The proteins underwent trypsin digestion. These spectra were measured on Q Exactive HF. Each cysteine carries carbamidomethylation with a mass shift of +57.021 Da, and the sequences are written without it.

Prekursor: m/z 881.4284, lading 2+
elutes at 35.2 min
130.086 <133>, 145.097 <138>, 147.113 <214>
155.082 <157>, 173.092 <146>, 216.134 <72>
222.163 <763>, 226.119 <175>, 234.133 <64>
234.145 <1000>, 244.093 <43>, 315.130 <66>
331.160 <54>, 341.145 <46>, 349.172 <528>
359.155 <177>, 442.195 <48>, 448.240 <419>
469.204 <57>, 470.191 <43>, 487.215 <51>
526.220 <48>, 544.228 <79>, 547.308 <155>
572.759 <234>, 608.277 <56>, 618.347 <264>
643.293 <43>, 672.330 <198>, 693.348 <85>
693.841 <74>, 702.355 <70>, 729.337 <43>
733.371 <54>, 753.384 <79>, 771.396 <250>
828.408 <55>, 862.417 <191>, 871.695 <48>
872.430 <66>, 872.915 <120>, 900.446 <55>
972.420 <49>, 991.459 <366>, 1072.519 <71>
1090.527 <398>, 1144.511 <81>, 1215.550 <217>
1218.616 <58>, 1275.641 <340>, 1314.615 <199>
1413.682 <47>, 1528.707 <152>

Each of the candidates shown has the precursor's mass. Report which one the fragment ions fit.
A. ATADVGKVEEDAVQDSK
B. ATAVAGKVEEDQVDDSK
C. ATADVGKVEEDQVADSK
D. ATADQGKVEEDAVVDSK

D, ATADQGKVEEDAVVDSK. Tally of matched b and y ions: 8 for A, 6 for B, 8 for C and 26 for D.

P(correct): 0.99
Fragment annotation: y1 at 147.11 | y2 at 234.15 | y3 at 349.17 | y4 at 448.24 | y5 at 547.31 | y6 at 618.35 | y7 at 733.37 | y8 at 862.42 | y9 at 991.46 | y10 at 1090.53 | y11 at 1218.62 | y12 at 1275.64 | y13²⁺ at 702.36 | b2 at 173.09 | b4 at 359.16 | b5 at 487.22 | b7 at 672.33 | b8 at 771.40 | b9 at 900.45 | b11 at 1144.51 | b11²⁺ at 572.76 | b12 at 1215.55 | b12²⁺ at 608.28 | b13 at 1314.62 | b14 at 1413.68 | b15 at 1528.71 | y1-NH3 at 130.09 | y3-H2O at 331.16 | y10-H2O at 1072.52 | y13-H2O²⁺ at 693.35 | y13-NH3²⁺ at 693.84 | b2-H2O at 155.08 | b3-H2O at 226.12 | b4-H2O at 341.15 | b5-H2O at 469.20 | b5-NH3 at 470.19 | b6-H2O at 526.22 | b8-H2O at 753.38 | a2 at 145.10 | a3 at 216.13 | parent-H2O²⁺ at 872.43 | parent-NH3²⁺ at 872.92 | internal DQ at 244.09 | internal ADQ at 315.13